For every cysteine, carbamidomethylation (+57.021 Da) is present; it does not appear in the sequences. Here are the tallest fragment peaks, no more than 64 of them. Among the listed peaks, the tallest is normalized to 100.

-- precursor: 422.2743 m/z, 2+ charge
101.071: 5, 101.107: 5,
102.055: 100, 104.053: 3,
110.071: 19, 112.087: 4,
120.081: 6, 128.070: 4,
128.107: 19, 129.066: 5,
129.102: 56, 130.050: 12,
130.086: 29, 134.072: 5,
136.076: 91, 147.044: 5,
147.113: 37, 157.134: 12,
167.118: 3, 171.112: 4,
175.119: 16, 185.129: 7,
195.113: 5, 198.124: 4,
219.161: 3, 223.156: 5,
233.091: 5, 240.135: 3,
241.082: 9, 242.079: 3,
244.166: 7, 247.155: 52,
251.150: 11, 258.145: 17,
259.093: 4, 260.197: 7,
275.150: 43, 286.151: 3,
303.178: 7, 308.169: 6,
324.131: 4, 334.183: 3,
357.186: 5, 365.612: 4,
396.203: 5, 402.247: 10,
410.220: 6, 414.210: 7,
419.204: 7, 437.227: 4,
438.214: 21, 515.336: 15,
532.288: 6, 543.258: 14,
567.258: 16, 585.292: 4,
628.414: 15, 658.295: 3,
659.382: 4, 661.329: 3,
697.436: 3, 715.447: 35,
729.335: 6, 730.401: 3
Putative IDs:
- KSIIVGAR (highly likely)
Mods: none
Intensity explained: 14%
Bond coverage: 6 of 7
From protein: Kinesin-like protein (100144600, A1E129)
Residues: 954-961
Residues whose order the peaks leave open: G6-A7
Annotated peaks:
  715.447 y7
  175.119 y1
  628.414 y6
  515.336 y5
  402.247 y4
  303.178 y3
  101.107 a1
  112.087 imm. R-17
  198.124 b2-18
  286.151 y3-17
  697.436 y7-18

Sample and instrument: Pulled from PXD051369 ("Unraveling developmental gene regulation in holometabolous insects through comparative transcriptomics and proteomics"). The sample was obtained from Bombyx mori. Recorded for this sample: material: whole animal; time: egg, freshly laid (white); stage: egg. Protease for the digest: trypsin. Fragmentation by HCD; spectra measured on Orbitrap Exploris 480.